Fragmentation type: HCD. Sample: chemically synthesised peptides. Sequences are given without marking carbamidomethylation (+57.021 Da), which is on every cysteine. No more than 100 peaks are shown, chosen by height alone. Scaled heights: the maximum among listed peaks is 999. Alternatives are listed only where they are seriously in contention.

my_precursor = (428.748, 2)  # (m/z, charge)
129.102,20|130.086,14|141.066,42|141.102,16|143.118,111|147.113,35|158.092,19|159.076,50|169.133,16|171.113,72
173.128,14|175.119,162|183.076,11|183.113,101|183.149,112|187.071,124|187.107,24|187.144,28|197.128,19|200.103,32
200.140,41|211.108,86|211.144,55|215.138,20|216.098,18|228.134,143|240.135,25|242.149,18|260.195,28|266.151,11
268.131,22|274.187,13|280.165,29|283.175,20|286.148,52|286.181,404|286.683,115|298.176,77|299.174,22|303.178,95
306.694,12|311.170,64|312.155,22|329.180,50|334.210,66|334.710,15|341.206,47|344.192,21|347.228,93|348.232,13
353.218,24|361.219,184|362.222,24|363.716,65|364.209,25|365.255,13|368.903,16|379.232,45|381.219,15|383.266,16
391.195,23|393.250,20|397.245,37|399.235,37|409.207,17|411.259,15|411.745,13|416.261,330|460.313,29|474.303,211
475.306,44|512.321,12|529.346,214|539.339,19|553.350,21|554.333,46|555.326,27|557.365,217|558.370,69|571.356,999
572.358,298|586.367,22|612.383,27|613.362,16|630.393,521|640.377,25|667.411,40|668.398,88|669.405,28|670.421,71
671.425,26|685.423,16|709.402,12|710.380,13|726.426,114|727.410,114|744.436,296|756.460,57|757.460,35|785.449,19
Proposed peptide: ADVPLSVR
Confidence: 99%
Modified residues: none | Chemical formula: C37H65N11O12 | Monoisotopic mass: 855.4814 Da | Share of listed intensity explained: 41% | Cleavages seen: 7 of 7
Explained peaks: 158.09 y1-NH3 | 159.08 a2 | 175.12 y1 | 187.07 b2 | 268.13 b3-H2O | 274.19 y2 | 280.17 internal PLS-H2O | 286.18 y5++ | 286.68 y5++ isotope | 298.18 internal PLS | 312.16 internal DVP | 344.19 y3-NH3 | 361.22 y3 | 362.22 y3 isotope | 397.25 internal VPLS | 474.30 y4 | 475.31 y4 isotope | 553.35 y5-H2O | 554.33 y5-NH3 | 571.36 y5 | 572.36 y5 isotope | 670.42 y6 | 671.43 y6 isotope | 785.45 y7
Probably co-isolated: LNTLLQR (2+), giving 228.13 b2 | 303.18 y2 | 329.18 b3 | 416.26 y3 | 529.35 y4 | 630.39 y5 | 744.44 y6